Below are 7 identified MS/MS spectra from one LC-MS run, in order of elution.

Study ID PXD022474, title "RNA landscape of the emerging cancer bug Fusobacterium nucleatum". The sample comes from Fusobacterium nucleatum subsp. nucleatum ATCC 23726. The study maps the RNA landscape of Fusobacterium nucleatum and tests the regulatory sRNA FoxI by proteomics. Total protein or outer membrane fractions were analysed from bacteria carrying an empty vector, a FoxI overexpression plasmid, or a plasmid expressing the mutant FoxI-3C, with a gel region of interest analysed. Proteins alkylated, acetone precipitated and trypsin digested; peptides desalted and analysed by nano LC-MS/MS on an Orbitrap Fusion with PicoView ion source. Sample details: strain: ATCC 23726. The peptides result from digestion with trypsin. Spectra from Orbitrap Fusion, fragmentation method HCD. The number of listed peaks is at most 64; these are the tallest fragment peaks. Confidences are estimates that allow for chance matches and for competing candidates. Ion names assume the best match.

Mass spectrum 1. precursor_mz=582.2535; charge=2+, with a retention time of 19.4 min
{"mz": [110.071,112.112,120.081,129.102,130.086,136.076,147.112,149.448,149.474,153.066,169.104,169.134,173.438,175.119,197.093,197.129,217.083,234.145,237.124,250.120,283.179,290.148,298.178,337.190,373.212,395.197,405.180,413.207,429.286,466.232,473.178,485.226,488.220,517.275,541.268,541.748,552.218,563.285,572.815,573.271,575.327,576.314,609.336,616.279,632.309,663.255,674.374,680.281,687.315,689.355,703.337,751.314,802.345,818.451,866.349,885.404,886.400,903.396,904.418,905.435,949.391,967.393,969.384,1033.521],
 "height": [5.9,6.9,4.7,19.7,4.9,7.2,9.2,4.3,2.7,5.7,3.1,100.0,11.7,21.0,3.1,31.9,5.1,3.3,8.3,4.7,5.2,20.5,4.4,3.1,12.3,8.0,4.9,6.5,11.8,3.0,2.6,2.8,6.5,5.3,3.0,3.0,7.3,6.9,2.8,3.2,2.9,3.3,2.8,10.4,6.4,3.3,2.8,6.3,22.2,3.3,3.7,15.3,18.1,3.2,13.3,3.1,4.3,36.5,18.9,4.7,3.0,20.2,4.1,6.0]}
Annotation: 169.13 [a2], 175.12 [y1], 197.13 [b2], 217.08 [int. TD], 290.15 [y2], 298.18 [b3], 395.20 [b4-H2O], 405.18 [y3], 413.21 [b4], 466.23 [b5-H2O], 552.22 [y4], 616.28 [y5-CH4SO], 663.26 [y5-NH3], 680.28 [y5], 687.32 [y6-CH4SO], 751.31 [y6], 802.35 [y7-CH4SO], 866.35 [y7], 903.40 [y8-CH4SO], 949.39 [y8-H2O], 967.39 [y8]
Peptide matches:
* [Delta:H(2)C(2)]-GLTDAQM[Oxidation]DDR (confidence 0.85)
* something else (confidence 0.15)
Modifications: an acetaldehyde adduct on the N-terminus and oxidation on M7
Error: -0.0 ppm
Bond coverage: 8 of 9
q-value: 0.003
Taxon: Fusobacterium nucleatum
Stretches of unproven order: G1-L2

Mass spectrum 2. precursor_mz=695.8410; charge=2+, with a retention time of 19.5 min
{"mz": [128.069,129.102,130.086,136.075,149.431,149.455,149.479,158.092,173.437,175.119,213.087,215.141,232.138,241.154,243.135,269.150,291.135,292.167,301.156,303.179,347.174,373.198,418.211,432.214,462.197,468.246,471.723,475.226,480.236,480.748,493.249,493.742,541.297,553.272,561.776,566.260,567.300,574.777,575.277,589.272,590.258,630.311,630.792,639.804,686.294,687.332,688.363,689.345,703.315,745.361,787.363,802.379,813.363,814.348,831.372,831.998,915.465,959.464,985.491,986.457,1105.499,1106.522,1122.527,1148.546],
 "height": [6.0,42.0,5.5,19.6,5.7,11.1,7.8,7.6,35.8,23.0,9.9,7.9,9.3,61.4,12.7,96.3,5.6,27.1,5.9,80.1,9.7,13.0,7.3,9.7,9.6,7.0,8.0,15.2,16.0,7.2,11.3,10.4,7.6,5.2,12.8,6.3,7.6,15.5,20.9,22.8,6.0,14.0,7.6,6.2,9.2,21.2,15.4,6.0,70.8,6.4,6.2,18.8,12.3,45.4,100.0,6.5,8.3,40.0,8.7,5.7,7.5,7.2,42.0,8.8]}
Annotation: 136.08 [imm(Y)], 158.09 [y1-NH3], 175.12 [y1], 232.14 [y2], 241.15 [a2], 269.15 [b2], 292.17 [int. YK], 303.18 [y3], 418.21 [y4], 432.21 [b3], 471.72 [y9-NH3^2+], 475.23 [y5], 480.24 [y9^2+], 561.78 [y10^2+], 589.27 [y6], 686.29 [y7-NH3], 687.33 [precursor-NH3^2+], 688.36 [b5], 703.32 [y7], 813.36 [y8-H2O], 814.35 [y8-NH3], 831.37 [y8], 959.46 [y9], 1105.50 [y10-NH3], 1122.53 [y10]
Peptide matches:
* [Delta:H(2)C(2)]-LEYKQNNGDAGR (confidence 0.90)
Modifications: an acetaldehyde adduct on the N-terminus
Error: +2.7 ppm
Bond coverage: 10 of 11
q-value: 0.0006
Taxon: Fusobacterium nucleatum
Stretches of unproven order: L1-E2

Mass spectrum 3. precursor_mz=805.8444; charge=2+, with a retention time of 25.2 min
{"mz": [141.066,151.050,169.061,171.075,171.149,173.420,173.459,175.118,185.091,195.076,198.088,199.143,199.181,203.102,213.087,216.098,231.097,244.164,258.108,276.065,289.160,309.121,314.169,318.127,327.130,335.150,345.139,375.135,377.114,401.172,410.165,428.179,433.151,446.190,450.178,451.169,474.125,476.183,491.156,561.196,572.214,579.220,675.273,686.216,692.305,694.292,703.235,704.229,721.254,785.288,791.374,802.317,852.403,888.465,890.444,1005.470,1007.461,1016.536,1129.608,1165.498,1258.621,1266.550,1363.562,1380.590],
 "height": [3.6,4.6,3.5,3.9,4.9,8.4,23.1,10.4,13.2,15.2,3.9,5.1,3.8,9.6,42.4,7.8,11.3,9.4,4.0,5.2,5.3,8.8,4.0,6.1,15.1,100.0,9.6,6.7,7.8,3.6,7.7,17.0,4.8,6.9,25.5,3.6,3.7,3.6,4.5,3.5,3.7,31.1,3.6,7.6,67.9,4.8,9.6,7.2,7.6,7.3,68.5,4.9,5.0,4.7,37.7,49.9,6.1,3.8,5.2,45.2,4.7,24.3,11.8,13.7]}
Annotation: 171.15 [int. VV-CO], 175.12 [y1], 198.09 [int. NT-H2O], 199.14 [int. VV], 203.10 [a2], 213.09 [b2-H2O], 216.10 [int. NT], 231.10 [b2], 276.07 [int. C[Carbamidomethyl]D], 318.13 [y2-NH3], 327.13 [b3-H2O], 335.15 [y2], 345.14 [b3], 375.14 [int. C[Carbamidomethyl]DV], 377.11 [int. TC[Carbamidomethyl]D], 428.18 [b4-H2O], 433.15 [y3-NH3], 446.19 [b4], 450.18 [y3], 476.18 [int. TC[Carbamidomethyl]DV], 491.16 [int. NTC[Carbamidomethyl]D], 579.22 [y4], 675.27 [y5-NH3], 692.31 [y5], 703.24 [b6-H2O], 704.23 [b6-NH3], 721.25 [b6], 791.37 [y6], 890.44 [y7], 1005.47 [y8], 1165.50 [y9], 1266.55 [y10], 1363.56 [y11-NH3], 1380.59 [y11]
Peptide matches:
* [Acetyl]-TSNTC[Carbamidomethyl]DVVLEDC[Carbamidomethyl]R (confidence 0.85)
* something else (confidence 0.15)
Modifications: acetylation on the N-terminus, carbamidomethylation on C5 and carbamidomethylation on C12
Error: +1.9 ppm
Bond coverage: 11 of 12
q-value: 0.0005
Taxon: Fusobacterium nucleatum
Stretches of unproven order: T1-S2

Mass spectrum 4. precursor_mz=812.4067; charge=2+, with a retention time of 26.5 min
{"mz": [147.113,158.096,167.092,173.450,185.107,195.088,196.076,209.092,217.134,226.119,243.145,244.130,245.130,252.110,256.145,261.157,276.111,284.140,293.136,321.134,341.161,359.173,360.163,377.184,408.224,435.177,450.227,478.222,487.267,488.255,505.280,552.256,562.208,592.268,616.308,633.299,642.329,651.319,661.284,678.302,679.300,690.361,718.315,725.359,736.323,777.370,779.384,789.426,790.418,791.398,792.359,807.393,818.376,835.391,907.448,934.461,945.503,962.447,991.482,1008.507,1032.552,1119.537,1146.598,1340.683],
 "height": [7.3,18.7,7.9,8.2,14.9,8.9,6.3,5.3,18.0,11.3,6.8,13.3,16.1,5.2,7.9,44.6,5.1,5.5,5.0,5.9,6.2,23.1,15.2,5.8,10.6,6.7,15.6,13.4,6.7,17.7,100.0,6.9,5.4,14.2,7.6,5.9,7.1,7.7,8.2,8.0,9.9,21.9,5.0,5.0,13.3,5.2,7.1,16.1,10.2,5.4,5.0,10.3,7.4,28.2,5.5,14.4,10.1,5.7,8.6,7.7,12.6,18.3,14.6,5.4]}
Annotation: 147.11 [y1], 167.09 [int. GH-CO], 185.11 [a1], 195.09 [int. GH], 217.13 [int. PF-CO], 226.12 [int. QP], 243.15 [y2-H2O], 244.13 [y2-NH3], 245.13 [int. PF], 252.11 [int. HN], 256.15 [a2], 261.16 [y2], 284.14 [b2], 341.16 [b3], 359.17 [int. PFN], 408.22 [y3], 450.23 [a4], 478.22 [b4], 487.27 [y4-H2O], 488.26 [y4-NH3], 505.28 [y4], 592.27 [b5], 616.31 [y5-NH3], 642.33 [y12^2+], 661.28 [b6-H2O], 679.30 [b6], 690.36 [y6], 718.32 [b7-H2O], 736.32 [b7], 789.43 [y7], 807.39 [a8], 818.38 [b8-NH3], 835.39 [b8], 934.46 [b9], 991.48 [b10], 1032.55 [y10], 1119.54 [b11], 1146.60 [y11], 1340.68 [y13]
Peptide matches:
* [Delta:H(2)C(2)]-WAGHNSGVVGQPFNK (confidence 0.90)
Modifications: an acetaldehyde adduct on the N-terminus
Error: +2.1 ppm
Bond coverage: 13 of 14
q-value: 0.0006
Taxon: Fusobacterium nucleatum
Stretches of unproven order: W1-A2

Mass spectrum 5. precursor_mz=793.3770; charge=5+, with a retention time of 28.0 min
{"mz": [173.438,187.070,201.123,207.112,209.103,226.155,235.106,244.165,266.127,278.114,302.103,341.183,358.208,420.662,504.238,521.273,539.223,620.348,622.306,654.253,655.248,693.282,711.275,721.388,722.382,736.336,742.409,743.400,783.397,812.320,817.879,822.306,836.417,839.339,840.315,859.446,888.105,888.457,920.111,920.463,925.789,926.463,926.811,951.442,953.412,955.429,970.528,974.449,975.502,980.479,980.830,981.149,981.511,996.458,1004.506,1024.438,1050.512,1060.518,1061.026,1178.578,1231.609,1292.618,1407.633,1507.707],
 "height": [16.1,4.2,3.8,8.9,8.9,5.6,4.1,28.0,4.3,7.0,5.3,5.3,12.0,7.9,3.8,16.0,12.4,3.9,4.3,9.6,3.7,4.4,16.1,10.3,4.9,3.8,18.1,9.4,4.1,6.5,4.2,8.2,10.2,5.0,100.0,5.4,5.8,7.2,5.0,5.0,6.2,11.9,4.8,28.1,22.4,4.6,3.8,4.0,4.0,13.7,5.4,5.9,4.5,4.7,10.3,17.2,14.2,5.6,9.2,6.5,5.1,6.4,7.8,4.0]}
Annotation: 187.07 [int. GE], 201.12 [int. SL], 207.11 [int. AY-CO], 209.10 [b2], 226.16 [y2-H2O], 235.11 [int. AY], 244.17 [y2], 266.13 [b3], 278.11 [int. YN], 341.18 [y3-NH3], 358.21 [y3], 420.66 [b9^2+], 504.24 [y4-NH3], 521.27 [y4], 539.22 [b6], 620.35 [y5], 654.25 [b7], 711.28 [b8], 721.39 [y6], 812.32 [a9], 822.31 [b9-H2O], 836.42 [y7], 840.32 [b9], 925.79 [y24^3+], 951.44 [y8], 953.41 [b10], 1024.44 [b11], 1050.51 [y9], 1060.52 [y18^2+], 1061.03 [y18^2+ isotope], 1178.58 [y10], 1292.62 [y11], 1407.63 [y12]
Peptide matches:
* AHGSGEN[Deamidated]GEIAYNSLNNIKEEVKVDNQVDDTVYNPK via the M+1 peak (confidence 0.90)
Modifications: deamidation on N7
Bond coverage: 21 of 35
Taxon: Fusobacterium nucleatum
Stretches of unproven order: A1-H2, S4-E6, N13-I18, K19-V24, P35-K36

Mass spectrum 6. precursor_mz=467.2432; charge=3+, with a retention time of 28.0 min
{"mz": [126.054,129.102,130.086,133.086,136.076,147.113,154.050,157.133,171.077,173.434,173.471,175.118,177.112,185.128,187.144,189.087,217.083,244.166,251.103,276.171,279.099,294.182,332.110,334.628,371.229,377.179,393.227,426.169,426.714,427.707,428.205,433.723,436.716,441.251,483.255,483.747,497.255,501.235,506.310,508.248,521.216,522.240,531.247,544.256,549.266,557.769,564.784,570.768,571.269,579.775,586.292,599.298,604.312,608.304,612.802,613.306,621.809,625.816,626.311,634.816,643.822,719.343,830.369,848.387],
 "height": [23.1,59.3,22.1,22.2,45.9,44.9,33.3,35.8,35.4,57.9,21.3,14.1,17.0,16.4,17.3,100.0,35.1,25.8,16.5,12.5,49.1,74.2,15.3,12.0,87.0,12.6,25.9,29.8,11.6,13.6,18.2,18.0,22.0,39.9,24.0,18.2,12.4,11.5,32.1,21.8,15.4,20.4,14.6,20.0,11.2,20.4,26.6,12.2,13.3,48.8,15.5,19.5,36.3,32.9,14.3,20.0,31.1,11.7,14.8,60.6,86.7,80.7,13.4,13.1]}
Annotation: 129.10 [y1-H2O], 130.09 [y1-NH3], 136.08 [imm(Y)], 147.11 [y1], 157.13 [a2], 185.13 [b2], 244.17 [y2], 371.23 [int. SAIV], 501.24 [y9^2+], 549.27 [y10-NH3^2+], 599.30 [y11-H2O^2+], 608.30 [y11^2+], 634.82 [y12-H2O^2+], 643.82 [y12^2+]
Peptide matches:
* IATIEGSAIVYPK and a calcium ion in place of two protons (+37.947 Da), position not fixed by the fragments (confidence 0.90)
Taxon: Fusobacterium nucleatum

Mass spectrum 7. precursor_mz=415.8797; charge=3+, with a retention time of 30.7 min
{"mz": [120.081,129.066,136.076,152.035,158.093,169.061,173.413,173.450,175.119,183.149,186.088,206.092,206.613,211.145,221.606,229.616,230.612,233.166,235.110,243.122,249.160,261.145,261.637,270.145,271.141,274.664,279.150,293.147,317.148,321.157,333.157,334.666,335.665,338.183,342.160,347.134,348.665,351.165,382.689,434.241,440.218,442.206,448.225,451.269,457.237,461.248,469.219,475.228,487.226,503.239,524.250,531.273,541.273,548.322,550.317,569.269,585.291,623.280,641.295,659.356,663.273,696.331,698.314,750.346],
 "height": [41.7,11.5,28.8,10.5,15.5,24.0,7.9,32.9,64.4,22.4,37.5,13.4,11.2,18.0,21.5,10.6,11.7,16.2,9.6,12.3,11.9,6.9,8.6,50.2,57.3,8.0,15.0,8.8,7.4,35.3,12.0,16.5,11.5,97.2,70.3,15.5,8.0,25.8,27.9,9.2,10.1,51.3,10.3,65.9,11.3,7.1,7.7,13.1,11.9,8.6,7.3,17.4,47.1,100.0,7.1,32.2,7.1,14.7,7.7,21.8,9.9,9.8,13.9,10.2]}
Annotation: 120.08 [imm(F)], 136.08 [imm(Y)], 158.09 [a2], 169.06 [b2-NH3], 175.12 [y1], 183.15 [int. PL-CO], 186.09 [b2], 211.15 [int. PL], 274.66 [y4^2+], 321.16 [y2-NH3], 333.16 [b3], 338.18 [y2], 342.16 [y5-H2O^2+], 351.17 [y5^2+], 434.24 [y3-NH3], 451.27 [y3], 457.24 [y7^2+], 548.32 [y4], 698.31 [b6]
Peptide matches:
* GQFIVEPLYR with an aluminium ion in place of three protons (+23.958 Da); the site is not settled (confidence 0.90)
Taxon: Fusobacterium nucleatum